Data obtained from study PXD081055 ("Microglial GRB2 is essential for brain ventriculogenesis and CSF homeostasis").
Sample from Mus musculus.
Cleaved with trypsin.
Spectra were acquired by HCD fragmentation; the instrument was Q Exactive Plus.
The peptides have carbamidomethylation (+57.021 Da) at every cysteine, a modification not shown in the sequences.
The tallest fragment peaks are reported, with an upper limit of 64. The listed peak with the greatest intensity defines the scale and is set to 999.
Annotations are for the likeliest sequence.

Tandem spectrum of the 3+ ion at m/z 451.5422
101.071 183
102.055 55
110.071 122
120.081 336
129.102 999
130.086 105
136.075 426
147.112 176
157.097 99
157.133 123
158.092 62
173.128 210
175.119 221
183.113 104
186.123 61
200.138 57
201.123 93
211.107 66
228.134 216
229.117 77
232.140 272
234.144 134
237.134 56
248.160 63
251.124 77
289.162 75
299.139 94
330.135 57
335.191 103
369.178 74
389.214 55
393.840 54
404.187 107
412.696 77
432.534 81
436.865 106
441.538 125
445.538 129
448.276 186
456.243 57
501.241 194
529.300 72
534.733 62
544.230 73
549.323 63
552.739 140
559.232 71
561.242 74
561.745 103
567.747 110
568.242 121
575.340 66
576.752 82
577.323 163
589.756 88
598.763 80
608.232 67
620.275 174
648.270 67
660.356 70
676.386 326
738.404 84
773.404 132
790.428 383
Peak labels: y1 = 175.119, y2 = 232.140, y4 = 404.187, y5 = 501.241, y5 2+ = 251.124, y10 2+ = 534.733, y11 2+ = 598.763, y12 3+ = 432.534, b2 = 157.097, y1-NH3 = 158.092, y11-H2O 2+ = 589.756, a2 = 129.102, parent-H2O 3+ = 445.538, Imm-Q = 101.071
Plausible peptides:
1. GVQVETISPGDGR with a calcium ion in place of two protons (+37.947 Da); the site is not settled	0.90
Protein match: Peptidyl-prolyl cis-trans isomerase FKBP1A (Fkbp1a, P26883); Protein's organism: Mus musculus